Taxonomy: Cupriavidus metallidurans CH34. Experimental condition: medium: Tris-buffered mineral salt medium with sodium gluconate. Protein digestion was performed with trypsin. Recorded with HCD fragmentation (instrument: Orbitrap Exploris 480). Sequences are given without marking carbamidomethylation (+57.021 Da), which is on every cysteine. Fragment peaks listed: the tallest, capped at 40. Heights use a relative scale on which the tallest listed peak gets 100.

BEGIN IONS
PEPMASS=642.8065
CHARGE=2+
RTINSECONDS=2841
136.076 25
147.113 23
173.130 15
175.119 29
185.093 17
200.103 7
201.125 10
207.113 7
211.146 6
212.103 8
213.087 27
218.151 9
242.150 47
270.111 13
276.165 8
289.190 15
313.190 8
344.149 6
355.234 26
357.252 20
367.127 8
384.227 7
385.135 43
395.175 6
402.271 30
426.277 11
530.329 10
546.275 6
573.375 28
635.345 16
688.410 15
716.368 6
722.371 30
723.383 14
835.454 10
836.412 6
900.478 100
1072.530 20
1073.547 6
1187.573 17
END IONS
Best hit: PDGDPDDALITR
Reliability: 99%
Modified residues: none
Precursor error: -0.7 ppm
Share of listed intensity explained: 45%
From protein: C-terminal processing peptidase (ctpA, Q1LRU0)
Protein positions: 385-396
Taxon: Cupriavidus metallidurans
Matched peaks: 175.119 is y1 | 276.165 is y2 | 573.375 is y5 | 688.410 is y6 | 900.478 is y8 | 1072.530 is y10 | 1187.573 is y11 | 213.087 is b2 | 270.111 is b3 | 385.135 is b4 | 367.127 is b4-H2O | 185.093 is a2